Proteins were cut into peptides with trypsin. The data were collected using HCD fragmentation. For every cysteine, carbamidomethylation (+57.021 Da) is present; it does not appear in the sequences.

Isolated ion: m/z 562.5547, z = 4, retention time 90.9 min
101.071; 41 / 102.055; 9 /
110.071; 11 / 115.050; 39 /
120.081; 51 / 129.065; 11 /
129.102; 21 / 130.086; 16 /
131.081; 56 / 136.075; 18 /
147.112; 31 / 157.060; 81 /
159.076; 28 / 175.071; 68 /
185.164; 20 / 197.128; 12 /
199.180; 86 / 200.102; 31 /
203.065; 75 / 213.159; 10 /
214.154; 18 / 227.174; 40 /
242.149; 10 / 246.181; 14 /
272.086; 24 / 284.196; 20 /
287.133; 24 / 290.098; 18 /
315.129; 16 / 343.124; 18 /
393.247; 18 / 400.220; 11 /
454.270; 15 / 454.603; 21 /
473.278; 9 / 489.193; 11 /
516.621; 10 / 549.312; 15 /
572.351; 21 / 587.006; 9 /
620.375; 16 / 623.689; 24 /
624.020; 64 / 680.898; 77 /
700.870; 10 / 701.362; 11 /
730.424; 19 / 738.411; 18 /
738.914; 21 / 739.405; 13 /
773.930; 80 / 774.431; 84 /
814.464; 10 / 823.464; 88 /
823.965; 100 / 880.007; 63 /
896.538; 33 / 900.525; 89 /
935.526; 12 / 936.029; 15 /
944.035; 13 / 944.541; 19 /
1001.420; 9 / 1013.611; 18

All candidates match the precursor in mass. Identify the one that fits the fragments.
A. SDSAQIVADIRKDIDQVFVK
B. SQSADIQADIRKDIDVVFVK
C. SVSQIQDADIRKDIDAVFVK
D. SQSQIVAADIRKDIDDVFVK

It is A, SDSAQIVADIRKDIDQVFVK.

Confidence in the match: secure, 99%
Assigned peaks: y1 (147.112), y2 (246.181), y3 (393.247), y3 2+ (197.128), y5 (620.375), y11 2+ (680.898), y11 3+ (454.270), y12 2+ (738.411), y13 2+ (773.930), y14 2+ (823.464), y14 3+ (549.312), y15 2+ (880.007), y15 3+ (587.006), y16 2+ (944.035), b2 (203.065), b3 (290.098), b5 (489.193), y1-H2O (129.102), y1-NH3 (130.086), y14-H2O 2+ (814.464), y16-NH3 2+ (935.526), b3-H2O (272.086), b4-H2O (343.124), a2 (175.071), int. IVA (284.196), int. SAQ (287.133), int. SAQI (400.220), imm. Q (101.071), imm. F (120.081), y11 3+ 13C (454.603), y12 2+ 13C (738.914), y13 2+ 13C (774.431), y14 2+ 13C (823.965), y16-NH3 2+ 13C (936.029), y16 2+ 13C (944.541)